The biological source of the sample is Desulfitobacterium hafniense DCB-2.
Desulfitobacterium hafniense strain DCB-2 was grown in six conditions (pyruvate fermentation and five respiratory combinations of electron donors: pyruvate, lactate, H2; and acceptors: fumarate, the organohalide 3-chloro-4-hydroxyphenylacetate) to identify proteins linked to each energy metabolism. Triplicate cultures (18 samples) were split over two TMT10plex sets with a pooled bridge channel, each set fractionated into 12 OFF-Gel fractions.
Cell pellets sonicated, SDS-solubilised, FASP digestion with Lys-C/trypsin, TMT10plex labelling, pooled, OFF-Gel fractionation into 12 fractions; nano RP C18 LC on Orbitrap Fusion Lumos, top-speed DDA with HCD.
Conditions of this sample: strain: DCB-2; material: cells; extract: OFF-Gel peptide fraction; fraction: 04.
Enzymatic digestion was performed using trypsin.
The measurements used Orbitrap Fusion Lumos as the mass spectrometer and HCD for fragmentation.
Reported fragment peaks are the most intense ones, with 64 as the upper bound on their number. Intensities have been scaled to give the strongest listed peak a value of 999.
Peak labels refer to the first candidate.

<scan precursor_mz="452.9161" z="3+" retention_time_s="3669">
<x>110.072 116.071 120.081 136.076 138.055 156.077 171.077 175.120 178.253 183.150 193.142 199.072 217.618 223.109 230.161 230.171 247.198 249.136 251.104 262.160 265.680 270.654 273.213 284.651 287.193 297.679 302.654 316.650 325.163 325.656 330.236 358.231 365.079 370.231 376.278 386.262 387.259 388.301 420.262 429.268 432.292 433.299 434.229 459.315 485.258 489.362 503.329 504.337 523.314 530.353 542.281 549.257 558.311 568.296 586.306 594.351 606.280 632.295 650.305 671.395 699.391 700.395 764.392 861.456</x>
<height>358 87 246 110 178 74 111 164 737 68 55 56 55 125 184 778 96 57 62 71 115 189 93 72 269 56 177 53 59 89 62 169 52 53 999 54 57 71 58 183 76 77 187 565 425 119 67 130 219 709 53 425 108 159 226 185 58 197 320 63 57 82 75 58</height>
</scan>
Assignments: y1 +K(+229.16) (376.278), y2 +M(+15.99) (523.314), y2^2 (262.160), y3 +A (594.351), y3^2 (297.679), b1 +(+229.16)-G (287.193), b2 +M(+15.99) (434.229), b3 +D (549.257), b4 +T (650.305), y2-64 (459.315), y2-64^2 (230.161), y3-64 (530.353), y3-64^2 (265.680), b2-64 (370.231), b3-64 (485.258), b4-64 (586.306), b4-18 (632.295), b5-64 (699.391), cleaved tag (230.171)
Best candidate: (+229.16)-GM(+15.99)DTLAM(+15.99)K(+229.16) - very strong
PTMs: a TMT 6/10/11-plex tag on the N-terminus, oxidation on M2, oxidation on M7 and a TMT 6/10/11-plex tag on K8
Monoisotopic mass: 1355.7195 Da
Precursor error: +5.2 ppm
Intensity explained: 54%
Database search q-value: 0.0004
Protein: Serine hydroxymethyltransferase (glyA, B8FZ69)
Measured neutral mass: 1355.726 Da
Order not shown by the fragments: none